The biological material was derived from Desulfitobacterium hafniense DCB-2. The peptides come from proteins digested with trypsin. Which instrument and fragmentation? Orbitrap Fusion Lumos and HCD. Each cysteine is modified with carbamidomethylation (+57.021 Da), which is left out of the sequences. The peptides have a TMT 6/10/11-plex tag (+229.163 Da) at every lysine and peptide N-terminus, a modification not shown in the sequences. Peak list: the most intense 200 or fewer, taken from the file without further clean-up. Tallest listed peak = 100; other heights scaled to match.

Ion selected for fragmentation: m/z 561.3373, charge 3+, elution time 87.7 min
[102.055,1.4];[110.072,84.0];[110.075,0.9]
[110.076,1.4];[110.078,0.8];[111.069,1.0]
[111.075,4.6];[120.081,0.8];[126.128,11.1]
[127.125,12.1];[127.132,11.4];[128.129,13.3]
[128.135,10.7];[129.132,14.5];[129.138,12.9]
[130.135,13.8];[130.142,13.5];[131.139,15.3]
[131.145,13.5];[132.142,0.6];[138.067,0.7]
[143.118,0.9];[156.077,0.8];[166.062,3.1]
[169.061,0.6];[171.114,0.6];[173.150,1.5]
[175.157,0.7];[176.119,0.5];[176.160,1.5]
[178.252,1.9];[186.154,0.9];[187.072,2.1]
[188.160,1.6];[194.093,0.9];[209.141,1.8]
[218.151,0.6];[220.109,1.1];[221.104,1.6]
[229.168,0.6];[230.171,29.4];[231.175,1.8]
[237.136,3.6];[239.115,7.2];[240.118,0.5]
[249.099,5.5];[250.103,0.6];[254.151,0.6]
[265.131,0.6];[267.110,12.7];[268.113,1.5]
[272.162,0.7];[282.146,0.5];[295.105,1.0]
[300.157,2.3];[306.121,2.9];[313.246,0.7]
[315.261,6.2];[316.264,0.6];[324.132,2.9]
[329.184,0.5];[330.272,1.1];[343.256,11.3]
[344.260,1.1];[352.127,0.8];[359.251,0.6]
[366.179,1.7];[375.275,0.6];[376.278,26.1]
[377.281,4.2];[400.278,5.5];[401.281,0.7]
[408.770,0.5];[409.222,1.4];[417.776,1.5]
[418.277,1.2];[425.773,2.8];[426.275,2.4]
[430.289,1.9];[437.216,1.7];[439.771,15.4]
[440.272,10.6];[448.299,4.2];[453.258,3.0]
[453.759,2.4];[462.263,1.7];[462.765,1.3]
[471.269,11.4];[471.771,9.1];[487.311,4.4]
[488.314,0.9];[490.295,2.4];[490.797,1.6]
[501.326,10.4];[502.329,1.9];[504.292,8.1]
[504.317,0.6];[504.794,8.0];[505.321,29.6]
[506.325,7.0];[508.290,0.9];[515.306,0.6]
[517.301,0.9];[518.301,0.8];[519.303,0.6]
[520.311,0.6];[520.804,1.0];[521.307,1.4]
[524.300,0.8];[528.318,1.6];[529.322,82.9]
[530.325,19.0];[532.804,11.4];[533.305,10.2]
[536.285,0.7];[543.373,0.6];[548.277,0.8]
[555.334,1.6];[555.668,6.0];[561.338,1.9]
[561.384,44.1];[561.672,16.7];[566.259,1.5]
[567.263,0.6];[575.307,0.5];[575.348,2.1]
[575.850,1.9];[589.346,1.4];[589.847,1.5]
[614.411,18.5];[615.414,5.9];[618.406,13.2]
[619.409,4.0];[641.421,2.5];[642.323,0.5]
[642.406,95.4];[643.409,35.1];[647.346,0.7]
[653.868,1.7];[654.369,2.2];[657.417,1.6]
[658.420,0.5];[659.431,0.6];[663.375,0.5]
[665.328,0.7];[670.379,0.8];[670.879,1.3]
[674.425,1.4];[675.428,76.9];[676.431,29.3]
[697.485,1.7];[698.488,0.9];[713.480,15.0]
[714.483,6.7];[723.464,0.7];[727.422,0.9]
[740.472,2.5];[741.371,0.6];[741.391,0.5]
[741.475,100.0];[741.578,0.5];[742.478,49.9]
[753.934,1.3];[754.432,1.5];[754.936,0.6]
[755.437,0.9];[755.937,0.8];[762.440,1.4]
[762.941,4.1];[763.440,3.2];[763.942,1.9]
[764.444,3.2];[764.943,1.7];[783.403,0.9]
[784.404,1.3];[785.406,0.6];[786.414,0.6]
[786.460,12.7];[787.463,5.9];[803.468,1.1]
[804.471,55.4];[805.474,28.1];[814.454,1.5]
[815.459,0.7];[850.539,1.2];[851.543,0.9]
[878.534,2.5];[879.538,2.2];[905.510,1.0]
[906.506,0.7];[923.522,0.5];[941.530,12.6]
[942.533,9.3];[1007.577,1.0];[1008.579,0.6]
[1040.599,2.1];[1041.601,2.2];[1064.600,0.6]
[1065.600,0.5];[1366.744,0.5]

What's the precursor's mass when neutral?
1680.990 Da = 3 × (m/z − 1.00728).

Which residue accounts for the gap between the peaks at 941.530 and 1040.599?
Spacing 99.069 -> valine (V), residue mass 99.068.

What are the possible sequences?
IGEIVHEGLEK
Posterior probability: 99%

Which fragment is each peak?
mz,ion
102.055,immonium E
110.072,immonium H
126.128,reporter
127.125,reporter
127.132,reporter
128.129,reporter
128.135,reporter
129.132,reporter
129.138,reporter
130.135,reporter
130.142,reporter
131.139,reporter
131.145,reporter
132.142,reporter isotope
143.118,GL-CO internal
169.061,GE-H2O internal
171.114,GL internal
187.072,GE internal
209.141,VH-CO internal
230.171,intact tag
231.175,intact tag isotope
237.136,VH internal
239.115,HE-CO internal
240.118,HE-CO internal isotope
249.099,HE-H2O internal
250.103,HE-H2O internal isotope
267.110,HE internal
268.113,HE internal isotope
282.146,GEI-H2O internal
300.157,GEI internal
306.121,HEG-H2O internal
315.261,a1
316.264,a1 isotope
324.132,HEG internal
343.256,b1
344.260,b1 isotope
359.251,y1-NH3
366.179,VHE internal
376.278,y1
377.281,y1 isotope
400.278,b2
401.281,b2 isotope
437.216,HEGL internal
439.771,b6^2
440.272,b6^2 isotope
462.263,y6-H2O^2
462.765,y6-H2O^2 isotope
471.269,y6^2
471.771,y6^2 isotope
487.311,y2-H2O
488.314,y2-H2O isotope
501.326,a3
502.329,a3 isotope
504.292,b7^2
504.794,b7^2 isotope
505.321,y2
506.325,y2 isotope
520.804,y7^2
529.322,b3
530.325,b3 isotope
532.804,b8^2
533.305,b8^2 isotope
555.334,p-H2O^3
561.338,p^3
589.346,b9^2
589.847,b9^2 isotope
614.411,a4
615.414,a4 isotope
618.406,y3
619.409,y3 isotope
642.406,b4
643.409,b4 isotope
653.868,b10^2
654.369,b10^2 isotope
657.417,y4-H2O
658.420,y4-H2O isotope
670.379,y10^2
670.879,y10^2 isotope
675.428,y4
676.431,y4 isotope
713.480,a5
714.483,a5 isotope
723.464,b5-H2O
741.475,b5
742.478,b5 isotope
786.460,y5-H2O
787.463,y5-H2O isotope
804.471,y5
805.474,y5 isotope
850.539,a6
851.543,a6 isotope
878.534,b6
879.538,b6 isotope
923.522,y6-H2O
941.530,y6
942.533,y6 isotope
1007.577,b7
1008.579,b7 isotope
1040.599,y7
1041.601,y7 isotope
1064.600,b8
1065.600,b8 isotope

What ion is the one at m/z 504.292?
Ion b7^2 is the peak at m/z 504.292: the first 7 residues (IGEIVHE), charge 2+.

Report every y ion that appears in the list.
y1, y2, y3, y4, y5, y6, y7 and y10.

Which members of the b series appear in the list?
b1, b2, b3, b4, b5, b6, b7, b8, b9 and b10.

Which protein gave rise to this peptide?
DUF445 domain-containing protein (Dhaf_4525, B8FWM8), residues 353 to 363.